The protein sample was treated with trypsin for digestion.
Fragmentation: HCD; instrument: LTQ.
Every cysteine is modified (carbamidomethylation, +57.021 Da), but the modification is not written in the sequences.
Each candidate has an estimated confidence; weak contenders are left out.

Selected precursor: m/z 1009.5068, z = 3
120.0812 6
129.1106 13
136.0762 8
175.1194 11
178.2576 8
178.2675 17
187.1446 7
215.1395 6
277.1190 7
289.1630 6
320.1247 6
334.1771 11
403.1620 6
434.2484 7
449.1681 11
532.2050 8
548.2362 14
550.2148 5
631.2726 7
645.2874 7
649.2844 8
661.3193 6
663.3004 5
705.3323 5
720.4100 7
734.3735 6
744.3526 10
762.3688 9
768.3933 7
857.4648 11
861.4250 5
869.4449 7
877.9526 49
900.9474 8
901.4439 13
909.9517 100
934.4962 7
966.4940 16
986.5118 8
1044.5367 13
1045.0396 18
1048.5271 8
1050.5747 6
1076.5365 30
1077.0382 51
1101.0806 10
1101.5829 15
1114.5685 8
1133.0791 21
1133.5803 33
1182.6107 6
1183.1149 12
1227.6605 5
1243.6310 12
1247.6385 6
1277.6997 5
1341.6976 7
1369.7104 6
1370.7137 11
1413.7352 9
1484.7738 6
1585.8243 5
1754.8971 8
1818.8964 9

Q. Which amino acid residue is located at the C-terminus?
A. R, arginine.

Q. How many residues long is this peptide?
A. 27 amino acid residues.

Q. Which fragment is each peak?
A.
175.1194  y1
720.4100  y6
857.4648  y7
986.5118  y8
1114.5685  y9
1227.6605  y10
1341.6976  y11
768.3933  y13^2+
861.4250  y15^2+
1818.8964  y16
909.9517  y16^2+
966.4940  y17^2+
1076.5365  y19^2+
1133.0791  y20^2+
1182.6107  y21^2+
215.1395  b2
663.3004  b6
762.3688  b7
1050.5747  y9-CH4SO
1277.6997  y11-CH4SO
1754.8971  y16-CH4SO
877.9526  y16-CH4SO^2+
900.9474  y16-H2O^2+
901.4439  y16-NH3^2+
934.4962  y17-CH4SO^2+
1044.5367  y19-CH4SO^2+
1101.0806  y20-CH4SO^2+
645.2874  b6-H2O
744.3526  b7-H2O
187.1446  a2
734.3735  a7
277.1190  int FE
320.1247  int N[+0.9840]GF
334.1771  int IGY
449.1681  int N[+0.9840]GFE
120.0812  immonium F
136.0762  immonium Y
1045.0396  y19-CH4SO^2+ isotope
1077.0382  y19^2+ isotope
1101.5829  y20-CH4SO^2+ isotope
1133.5803  y20^2+ isotope
1183.1149  y21^2+ isotope

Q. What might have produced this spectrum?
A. LTN[+0.9840]GFEVIGYIPGEGHNLQEHSVVM[+15.9949]IR
ID confidence: highly likely, 90%

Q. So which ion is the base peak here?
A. The ion at m/z 909.9517 is y16^2+, corresponding to the last 16 residues (PGEGHNLQEHSVVMIR), charge 2+.